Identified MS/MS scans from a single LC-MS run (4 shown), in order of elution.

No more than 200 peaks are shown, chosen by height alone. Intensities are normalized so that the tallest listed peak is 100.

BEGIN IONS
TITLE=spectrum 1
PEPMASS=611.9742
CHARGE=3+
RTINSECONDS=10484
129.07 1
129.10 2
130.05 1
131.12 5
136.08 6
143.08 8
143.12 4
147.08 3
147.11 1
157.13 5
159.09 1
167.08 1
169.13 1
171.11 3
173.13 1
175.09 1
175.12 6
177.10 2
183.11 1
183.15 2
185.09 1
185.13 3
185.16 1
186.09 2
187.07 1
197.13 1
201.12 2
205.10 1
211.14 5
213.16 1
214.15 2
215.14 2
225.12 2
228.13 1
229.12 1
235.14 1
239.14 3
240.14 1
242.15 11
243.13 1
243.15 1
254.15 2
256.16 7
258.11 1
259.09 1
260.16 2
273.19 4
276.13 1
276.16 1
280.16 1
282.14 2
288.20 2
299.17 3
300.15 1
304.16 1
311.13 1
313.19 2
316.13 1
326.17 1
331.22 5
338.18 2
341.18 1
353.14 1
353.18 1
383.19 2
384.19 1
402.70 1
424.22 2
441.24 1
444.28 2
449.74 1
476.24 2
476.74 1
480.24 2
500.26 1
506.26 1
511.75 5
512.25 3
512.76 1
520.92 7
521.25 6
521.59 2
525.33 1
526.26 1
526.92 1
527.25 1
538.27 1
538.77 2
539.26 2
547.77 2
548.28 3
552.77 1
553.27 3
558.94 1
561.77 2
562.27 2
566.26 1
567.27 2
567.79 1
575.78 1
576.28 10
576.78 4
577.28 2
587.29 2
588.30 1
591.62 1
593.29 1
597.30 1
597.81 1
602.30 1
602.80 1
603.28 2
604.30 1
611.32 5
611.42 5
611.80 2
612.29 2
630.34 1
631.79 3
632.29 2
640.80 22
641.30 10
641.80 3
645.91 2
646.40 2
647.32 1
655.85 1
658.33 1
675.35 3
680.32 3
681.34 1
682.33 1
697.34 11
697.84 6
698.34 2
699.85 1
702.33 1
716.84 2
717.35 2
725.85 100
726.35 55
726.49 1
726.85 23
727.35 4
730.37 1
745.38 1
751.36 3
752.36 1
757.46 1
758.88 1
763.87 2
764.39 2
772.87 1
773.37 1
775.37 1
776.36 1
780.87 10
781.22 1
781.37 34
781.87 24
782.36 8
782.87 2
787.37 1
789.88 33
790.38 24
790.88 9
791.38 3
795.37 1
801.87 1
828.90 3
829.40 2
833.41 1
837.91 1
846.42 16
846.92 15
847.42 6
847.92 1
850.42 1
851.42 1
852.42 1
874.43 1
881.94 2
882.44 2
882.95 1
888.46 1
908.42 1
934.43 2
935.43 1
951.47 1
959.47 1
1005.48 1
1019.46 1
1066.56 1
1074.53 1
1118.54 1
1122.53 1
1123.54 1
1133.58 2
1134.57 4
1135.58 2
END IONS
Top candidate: AALQGIEEAFEASGERR, probability 99%
Elemental formula: C77H124N24O28
Assignments: 725.85 is y13^2 | 726.35 is y13^2 isotope | 781.37 is y14-NH3^2 | 789.88 is y14^2 | 781.87 is y14-NH3^2 isotope | 790.38 is y14^2 isotope | 726.85 is y13^2 2nd isotope | 640.80 is y11^2 | 846.42 is y15^2 | 846.92 is y15^2 isotope | 697.34 is y12^2 | 242.15 is internal LQ | 780.87 is y14-H2O^2 | 641.30 is y11^2 isotope | 576.28 is y10^2 | 790.88 is y14^2 2nd isotope | 782.36 is y14-NH3^2 2nd isotope | 143.08 is b2 | 256.16 is b3 | 847.42 is y15^2 2nd isotope | 175.12 is y1 | 697.84 is y12^2 isotope | 511.75 is y9^2 | 331.22 is y2 | 157.13 is internal AL-CO | 576.78 is y10^2 isotope | 143.12 is internal GI-CO | 727.35 is y13^2 3rd isotope | 512.25 is y9^2 isotope | 675.35 is y6 | 631.79 is y11-H2O^2 | 641.80 is y11^2 2nd isotope | 299.17 is internal LQG | 791.38 is y14^2 3rd isotope | 185.13 is internal AL | 171.11 is internal GI | 225.12 is internal IE-H2O | 698.34 is y12^2 2nd isotope | 716.84 is y13-H2O^2 | 476.24 is y8^2 | 313.19 is internal ALQ | 632.29 is y11-H2O^2 isotope | 717.35 is y13-H2O^2 isotope | 577.28 is y10^2 2nd isotope | 424.22 is b5-NH3 | 882.44 is y16^2 isotope | 215.14 is internal IE-CO | 282.14 is internal GIE-H2O | 338.18 is y6^2 | 881.94 is y16^2 | 186.09 is internal QG | 934.43 is y8-NH3 | 567.27 is y10-H2O^2 | 214.15 is internal LQ-CO | 587.29 is y5-NH3 | 847.92 is y15^2 3rd isotope | 1005.48 is y9-NH3 | 187.07 is internal GE | 243.15 is internal LQ isotope | 658.33 is y6-NH3 | 787.37 is y7-NH3 | 441.24 is b5 | 500.26 is y4-NH3 | 882.95 is y16^2 2nd isotope | 243.13 is internal IE | 512.76 is y9^2 2nd isotope | 935.43 is y8-NH3 isotope | 526.92 is y14^3 | 300.15 is internal GIE | 837.91 is y15-NH3^2 | 951.47 is y8 | 402.70 is y7^2 | 476.74 is y8^2 isotope | 259.09 is internal EE

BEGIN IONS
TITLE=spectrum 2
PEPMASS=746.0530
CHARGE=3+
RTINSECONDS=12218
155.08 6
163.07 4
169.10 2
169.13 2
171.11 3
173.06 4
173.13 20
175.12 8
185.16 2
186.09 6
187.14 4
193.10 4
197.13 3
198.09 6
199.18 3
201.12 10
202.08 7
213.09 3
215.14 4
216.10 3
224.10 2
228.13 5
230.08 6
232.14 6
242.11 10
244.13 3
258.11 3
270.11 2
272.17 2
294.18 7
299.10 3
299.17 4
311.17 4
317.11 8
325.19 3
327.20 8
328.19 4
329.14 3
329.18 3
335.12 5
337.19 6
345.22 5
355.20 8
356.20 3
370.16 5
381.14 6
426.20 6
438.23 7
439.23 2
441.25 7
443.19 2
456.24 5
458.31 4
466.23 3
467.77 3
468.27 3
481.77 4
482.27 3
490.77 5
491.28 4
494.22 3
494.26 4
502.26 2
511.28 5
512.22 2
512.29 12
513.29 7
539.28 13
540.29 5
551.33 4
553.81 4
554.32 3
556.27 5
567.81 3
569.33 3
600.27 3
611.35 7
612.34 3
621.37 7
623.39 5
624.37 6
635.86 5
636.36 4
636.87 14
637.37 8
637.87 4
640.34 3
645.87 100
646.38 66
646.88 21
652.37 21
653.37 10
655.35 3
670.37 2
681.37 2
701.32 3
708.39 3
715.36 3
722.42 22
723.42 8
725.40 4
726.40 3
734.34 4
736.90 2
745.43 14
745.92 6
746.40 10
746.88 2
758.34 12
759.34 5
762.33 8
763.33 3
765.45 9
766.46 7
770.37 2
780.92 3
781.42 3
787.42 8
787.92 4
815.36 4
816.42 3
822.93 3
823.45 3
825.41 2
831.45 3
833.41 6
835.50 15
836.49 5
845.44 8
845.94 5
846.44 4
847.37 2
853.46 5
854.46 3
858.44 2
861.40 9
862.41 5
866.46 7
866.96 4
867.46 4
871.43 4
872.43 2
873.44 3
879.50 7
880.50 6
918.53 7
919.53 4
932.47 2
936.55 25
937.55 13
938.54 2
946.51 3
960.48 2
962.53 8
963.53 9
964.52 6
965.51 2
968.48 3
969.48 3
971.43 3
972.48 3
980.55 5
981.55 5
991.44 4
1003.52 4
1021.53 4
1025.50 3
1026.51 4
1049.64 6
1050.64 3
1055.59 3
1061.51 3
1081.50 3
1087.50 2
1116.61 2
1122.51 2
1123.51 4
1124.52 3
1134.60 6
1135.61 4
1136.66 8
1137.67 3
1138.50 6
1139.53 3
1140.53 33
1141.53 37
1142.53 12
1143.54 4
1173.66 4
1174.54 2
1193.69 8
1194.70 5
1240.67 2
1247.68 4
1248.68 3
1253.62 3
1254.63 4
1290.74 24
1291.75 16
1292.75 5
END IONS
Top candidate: EGPDLKPVQGLLGGAGAELVDGGS, probability 90%
Elemental formula: C96H158N26O35
Assignments: 845.44 is b18^2 | 317.11 is y4-H2O | 202.08 is y3-H2O | 1134.60 is b11 | 381.14 is b4-H2O | 845.94 is b18^2 isotope | 335.12 is y4 | 1254.63 is y15-H2O | 1021.53 is b10 | 163.07 is y2 | 1003.52 is b10-H2O | 1135.61 is b11 isotope | 846.44 is b18^2 2nd isotope | 780.92 is b17^2 | 494.22 is b5-H2O | 781.42 is b17^2 isotope | 567.81 is b11^2 | 502.26 is b10-H2O^2 | 1116.61 is b11-H2O | 681.37 is b14^2
Probable co-eluting peptide: TVPGSLTITYILGR, 2+, precursor 745.93. Ions: 175.12 is y1 | 201.12 is b2 | 232.14 is y2 | 345.22 is y3 | 355.20 is b4 | 458.31 is y4 | 621.37 is y5 | 722.42 is y6 | 835.50 is y7 | 936.55 is y8 | 1049.64 is y9 | 1136.66 is y10 | 1193.69 is y11 | 1290.74 is y12

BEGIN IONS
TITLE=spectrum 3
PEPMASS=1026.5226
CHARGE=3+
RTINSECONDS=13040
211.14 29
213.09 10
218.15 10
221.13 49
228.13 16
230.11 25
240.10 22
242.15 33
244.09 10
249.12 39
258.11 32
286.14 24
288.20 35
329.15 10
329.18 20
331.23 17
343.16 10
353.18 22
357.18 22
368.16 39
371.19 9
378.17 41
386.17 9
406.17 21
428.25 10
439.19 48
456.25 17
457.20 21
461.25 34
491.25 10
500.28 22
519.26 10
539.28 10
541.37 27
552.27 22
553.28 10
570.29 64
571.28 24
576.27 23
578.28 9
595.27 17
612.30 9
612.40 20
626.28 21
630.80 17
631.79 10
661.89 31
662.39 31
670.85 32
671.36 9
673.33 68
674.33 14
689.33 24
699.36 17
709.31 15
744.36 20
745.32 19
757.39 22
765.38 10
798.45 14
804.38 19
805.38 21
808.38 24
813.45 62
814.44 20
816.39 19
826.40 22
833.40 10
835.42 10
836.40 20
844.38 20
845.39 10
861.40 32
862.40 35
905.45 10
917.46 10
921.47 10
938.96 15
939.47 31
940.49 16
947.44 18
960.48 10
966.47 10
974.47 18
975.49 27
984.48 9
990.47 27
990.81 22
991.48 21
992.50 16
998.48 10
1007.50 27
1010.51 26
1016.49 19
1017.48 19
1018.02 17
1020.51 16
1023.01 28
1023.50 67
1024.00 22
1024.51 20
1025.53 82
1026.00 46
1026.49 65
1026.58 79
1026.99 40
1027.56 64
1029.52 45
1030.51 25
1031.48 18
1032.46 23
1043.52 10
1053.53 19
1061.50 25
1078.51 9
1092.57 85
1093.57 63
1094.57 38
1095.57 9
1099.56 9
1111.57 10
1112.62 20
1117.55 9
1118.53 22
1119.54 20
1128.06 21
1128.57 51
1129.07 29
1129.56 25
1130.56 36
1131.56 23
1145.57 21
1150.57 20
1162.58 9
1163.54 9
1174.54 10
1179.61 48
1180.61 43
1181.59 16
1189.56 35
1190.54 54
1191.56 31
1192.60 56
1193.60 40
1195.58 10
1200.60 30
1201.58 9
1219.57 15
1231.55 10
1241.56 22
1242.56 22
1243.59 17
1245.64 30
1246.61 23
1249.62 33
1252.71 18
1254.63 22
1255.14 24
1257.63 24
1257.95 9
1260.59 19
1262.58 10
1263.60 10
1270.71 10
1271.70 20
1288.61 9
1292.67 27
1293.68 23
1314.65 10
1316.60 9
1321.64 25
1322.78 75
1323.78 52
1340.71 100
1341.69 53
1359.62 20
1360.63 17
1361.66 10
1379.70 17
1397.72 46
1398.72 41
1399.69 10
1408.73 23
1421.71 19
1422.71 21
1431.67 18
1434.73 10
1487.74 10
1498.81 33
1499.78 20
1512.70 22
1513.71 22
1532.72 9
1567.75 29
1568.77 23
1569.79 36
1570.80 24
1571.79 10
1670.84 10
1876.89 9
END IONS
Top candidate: EQQALPGDDQITVLATGPLTSEPLAEDLR, probability 90%
Elemental formula: C132H217N35O49
Assignments: 1340.71 is y12 | 570.29 is b5 | 813.45 is y7 | 439.19 is b4-H2O | 1397.72 is y13 | 1029.52 is y9 | 1398.72 is y13 isotope | 368.16 is b3-H2O | 1569.79 is y15 | 1130.56 is y10 | 288.20 is y2 | 258.11 is b2 | 670.85 is y12^2 | 1245.64 is y24-H2O^2 | 230.11 is a2 | 1570.80 is y15 isotope | 1255.14 is y24^2 isotope | 1131.56 is y10 isotope | 240.10 is b2-H2O | 357.18 is internal DQI | 552.27 is b5-H2O | 1254.63 is y24^2 | 457.20 is b4 | 626.28 is internal PGDDQI | 699.36 is y13^2 | 1379.70 is y13-H2O | 1020.51 is precursor-H2O^3 | 1195.58 is b11 | 1111.57 is y21-NH3^2 | 553.28 is b5-H2O isotope | 386.17 is b3 | 671.36 is y12^2 isotope

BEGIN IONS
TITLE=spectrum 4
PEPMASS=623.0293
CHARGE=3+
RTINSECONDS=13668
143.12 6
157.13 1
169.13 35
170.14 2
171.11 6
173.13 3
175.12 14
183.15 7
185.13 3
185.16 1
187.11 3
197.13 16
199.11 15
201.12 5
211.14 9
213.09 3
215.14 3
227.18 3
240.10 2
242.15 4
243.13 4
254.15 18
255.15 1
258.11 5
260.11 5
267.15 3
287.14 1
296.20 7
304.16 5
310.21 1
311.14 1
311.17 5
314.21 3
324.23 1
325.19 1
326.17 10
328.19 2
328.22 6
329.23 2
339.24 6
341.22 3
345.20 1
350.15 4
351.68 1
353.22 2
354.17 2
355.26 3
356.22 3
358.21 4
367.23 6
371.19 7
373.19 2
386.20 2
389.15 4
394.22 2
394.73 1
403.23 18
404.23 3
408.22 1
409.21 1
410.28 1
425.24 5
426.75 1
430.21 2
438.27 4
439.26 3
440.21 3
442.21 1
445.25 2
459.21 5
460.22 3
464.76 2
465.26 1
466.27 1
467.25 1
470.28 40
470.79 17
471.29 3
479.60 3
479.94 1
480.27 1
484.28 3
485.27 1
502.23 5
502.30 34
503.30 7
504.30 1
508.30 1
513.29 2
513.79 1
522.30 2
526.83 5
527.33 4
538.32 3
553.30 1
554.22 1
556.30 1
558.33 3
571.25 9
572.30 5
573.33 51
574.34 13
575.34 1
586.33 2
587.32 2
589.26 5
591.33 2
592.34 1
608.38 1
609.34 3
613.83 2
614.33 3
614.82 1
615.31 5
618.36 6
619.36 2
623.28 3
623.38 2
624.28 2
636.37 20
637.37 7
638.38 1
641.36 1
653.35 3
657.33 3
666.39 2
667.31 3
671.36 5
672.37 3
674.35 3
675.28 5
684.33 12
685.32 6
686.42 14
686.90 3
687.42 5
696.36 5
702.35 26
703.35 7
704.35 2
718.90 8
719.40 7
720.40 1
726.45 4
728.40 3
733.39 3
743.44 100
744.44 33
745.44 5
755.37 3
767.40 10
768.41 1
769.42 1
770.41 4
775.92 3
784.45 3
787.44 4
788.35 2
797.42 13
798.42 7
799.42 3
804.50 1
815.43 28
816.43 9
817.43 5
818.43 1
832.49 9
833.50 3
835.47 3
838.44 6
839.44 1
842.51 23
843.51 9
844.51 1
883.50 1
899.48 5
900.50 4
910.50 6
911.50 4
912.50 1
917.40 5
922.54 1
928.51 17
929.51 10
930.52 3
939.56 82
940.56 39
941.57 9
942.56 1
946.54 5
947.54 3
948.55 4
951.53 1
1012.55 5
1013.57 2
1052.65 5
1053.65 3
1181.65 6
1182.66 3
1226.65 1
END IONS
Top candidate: LSLMQEILPVGLAVVER, probability 99%
Elemental formula: C84H147N21O24S
Assignments: 743.44 is y7 | 939.56 is y9 | 573.33 is y5 | 470.28 is y9^2 | 940.56 is y9 isotope | 169.13 is internal PV-CO | 502.30 is y4 | 744.44 is y7 isotope | 815.43 is b7 | 702.35 is b6 | 842.51 is y8 | 254.15 is internal PVG | 403.23 is y3 | 928.51 is b8 | 470.79 is y9^2 isotope | 197.13 is internal PV | 686.42 is y6 | 175.12 is y1 | 574.34 is y5 isotope | 797.42 is b7-H2O | 684.33 is b6-H2O | 929.51 is b8 isotope | 816.43 is b7 isotope | 211.14 is internal LP | 941.57 is y9 2nd isotope | 843.51 is y8 isotope | 503.30 is y4 isotope | 703.35 is b6 isotope | 183.15 is internal LP-CO | 798.42 is b7-H2O isotope | 371.19 is internal QEI | 296.20 is b3-H2O | 685.32 is b6-NH3 | 910.50 is b8-H2O | 367.23 is internal LPVG | 143.12 is internal GL-CO | 171.11 is internal GL | 1181.65 is b11 | 1052.65 is y10 | 201.12 is b2 | 258.11 is internal QE | 745.44 is y7 2nd isotope | 502.23 is internal LMQE | 526.83 is y10^2 | 817.43 is b7 2nd isotope | 687.42 is y6 isotope | 260.11 is internal MQ | 304.16 is y2 | 243.13 is internal EI | 389.15 is internal MQE | 242.15 is internal GLA | 787.44 is a7 | 911.50 is b8-H2O isotope | 438.27 is internal PVGLA | 527.33 is y10^2 isotope | 1182.66 is b11 isotope | 215.14 is internal EI-CO | 484.28 is internal QEIL | 471.29 is y9^2 2nd isotope | 173.13 is a2 | 930.52 is b8 2nd isotope | 341.22 is internal VGLA | 674.35 is a6 | 356.22 is internal EIL | 185.13 is internal LA | 1053.65 is y10 isotope | 314.21 is b3 | 799.42 is b7-H2O 2nd isotope | 404.23 is y3 isotope | 227.18 is internal IL | 460.22 is internal SLMQ | 386.20 is y3-NH3 | 704.35 is b6 2nd isotope | 240.10 is internal QE-H2O | 170.14 is internal PV-CO isotope | 445.25 is b4 | 373.19 is internal LMQ | 328.19 is internal VVE | 912.50 is b8-H2O 2nd isotope | 310.21 is internal LPV | 922.54 is y9-NH3 | 575.34 is y5 2nd isotope | 157.13 is internal LA-CO | 556.30 is y5-NH3 | 287.14 is y2-NH3 | 485.27 is y4-NH3 | 844.51 is y8 2nd isotope | 818.43 is b7 3rd isotope | 255.15 is internal PVG isotope | 504.30 is y4 2nd isotope | 324.23 is internal ILP

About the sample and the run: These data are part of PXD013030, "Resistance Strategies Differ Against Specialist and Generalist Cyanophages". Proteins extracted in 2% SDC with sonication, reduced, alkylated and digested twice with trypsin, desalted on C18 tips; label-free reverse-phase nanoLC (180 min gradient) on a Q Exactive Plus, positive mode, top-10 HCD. The sample: organism: Synechococcus; treatment: uninfected. Digest: trypsin. Precursors were fragmented using HCD.